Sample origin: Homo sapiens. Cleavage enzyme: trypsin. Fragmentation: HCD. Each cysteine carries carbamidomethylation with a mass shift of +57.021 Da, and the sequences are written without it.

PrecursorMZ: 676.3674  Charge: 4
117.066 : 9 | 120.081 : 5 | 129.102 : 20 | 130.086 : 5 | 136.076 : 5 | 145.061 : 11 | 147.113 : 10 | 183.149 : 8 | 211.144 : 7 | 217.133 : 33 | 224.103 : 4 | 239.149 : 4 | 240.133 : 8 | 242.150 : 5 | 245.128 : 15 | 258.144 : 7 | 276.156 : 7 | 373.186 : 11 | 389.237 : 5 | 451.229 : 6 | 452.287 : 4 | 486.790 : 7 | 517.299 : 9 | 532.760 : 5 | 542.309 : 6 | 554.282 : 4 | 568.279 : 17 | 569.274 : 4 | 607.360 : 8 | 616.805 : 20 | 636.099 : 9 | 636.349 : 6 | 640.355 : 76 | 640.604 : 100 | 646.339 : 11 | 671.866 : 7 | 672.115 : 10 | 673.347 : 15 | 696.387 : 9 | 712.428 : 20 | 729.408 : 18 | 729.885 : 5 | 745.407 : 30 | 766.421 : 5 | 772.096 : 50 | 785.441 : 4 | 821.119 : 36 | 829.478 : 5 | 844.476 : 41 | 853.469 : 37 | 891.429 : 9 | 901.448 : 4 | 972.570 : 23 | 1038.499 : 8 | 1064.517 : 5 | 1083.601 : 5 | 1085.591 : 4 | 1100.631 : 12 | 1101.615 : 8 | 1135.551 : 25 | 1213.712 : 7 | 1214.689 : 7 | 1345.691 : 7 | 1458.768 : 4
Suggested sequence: GSPFQVTRGDYAPILQKVVEQLEK - 99%
PTMs: none
Chemical formula: C122H196N32O37
Error: -1.3 ppm
Share of listed intensity explained: 78%
Bonds covered: 17 of 23
Organism: Homo sapiens
Labelled peaks: 117.066 a2, 120.081 imm. F, 129.102 y1-18, 130.086 y1-17, 136.076 imm. Y, 145.061 b2, 147.113 y1, 183.149 int(PI-28), 211.144 int(PI), 217.133 int(PF-28), 224.103 b3-18, 242.150 int(LQ), 245.128 int(PF), 258.144 y2-18, 276.156 y2, 373.186 int(PFQ), 389.237 y3, 452.287 int(PILQ), 486.790 y8^2, 517.299 y4, 542.309 y9-17^2, 607.360 y10^2, 640.355 y22^4, 640.604 y22^4 isotope, 646.339 y5, 671.866 precursor-18^4, 672.115 precursor-17^4, 696.387 y18^3, 712.428 y12^2, 729.408 y19^3, 745.407 y6, 772.096 y20^3, 821.119 y21^3, 829.478 y14^2, 844.476 y7, 853.469 y22^3, 972.570 y8, 1083.601 y9-17, 1100.631 y9, 1213.712 y10